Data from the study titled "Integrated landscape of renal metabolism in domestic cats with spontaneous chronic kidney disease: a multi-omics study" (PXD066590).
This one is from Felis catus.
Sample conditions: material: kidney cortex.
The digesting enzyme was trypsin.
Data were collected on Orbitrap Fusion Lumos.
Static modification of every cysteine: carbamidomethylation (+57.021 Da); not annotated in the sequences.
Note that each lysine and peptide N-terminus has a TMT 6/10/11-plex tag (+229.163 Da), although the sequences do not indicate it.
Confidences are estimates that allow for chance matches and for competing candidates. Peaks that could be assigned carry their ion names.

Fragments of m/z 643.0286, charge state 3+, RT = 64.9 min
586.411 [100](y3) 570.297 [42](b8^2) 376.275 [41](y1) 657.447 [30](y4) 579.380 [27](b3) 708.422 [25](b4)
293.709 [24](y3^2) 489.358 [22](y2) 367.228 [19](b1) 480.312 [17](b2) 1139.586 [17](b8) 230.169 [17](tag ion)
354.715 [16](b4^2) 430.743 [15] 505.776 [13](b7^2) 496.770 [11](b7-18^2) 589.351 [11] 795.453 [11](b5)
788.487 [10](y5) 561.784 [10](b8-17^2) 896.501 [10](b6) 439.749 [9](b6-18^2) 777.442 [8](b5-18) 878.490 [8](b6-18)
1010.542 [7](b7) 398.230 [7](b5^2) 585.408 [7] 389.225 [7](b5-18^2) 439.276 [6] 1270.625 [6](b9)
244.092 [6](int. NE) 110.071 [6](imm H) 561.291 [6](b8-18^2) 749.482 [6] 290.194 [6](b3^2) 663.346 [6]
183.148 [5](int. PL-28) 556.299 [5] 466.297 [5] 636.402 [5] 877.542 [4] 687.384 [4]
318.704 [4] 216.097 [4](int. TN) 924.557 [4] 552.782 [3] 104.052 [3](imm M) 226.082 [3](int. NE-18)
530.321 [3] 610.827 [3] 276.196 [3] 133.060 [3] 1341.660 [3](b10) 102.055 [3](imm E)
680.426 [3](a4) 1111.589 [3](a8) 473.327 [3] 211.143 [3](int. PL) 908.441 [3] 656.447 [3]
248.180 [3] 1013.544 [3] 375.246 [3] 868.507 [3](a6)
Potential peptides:
- HLVESTNEMAPLK [99%]
Error: -0.5 ppm
Explained intensity: 83%
Cleavages seen: 12 of 12
From protein: UDP-glucose glycoprotein glucosyltransferase 1 (UGGT1, A0ABI7YAP5)
Protein's organism: Felis catus
Precursor neutral mass: 1926.064 Da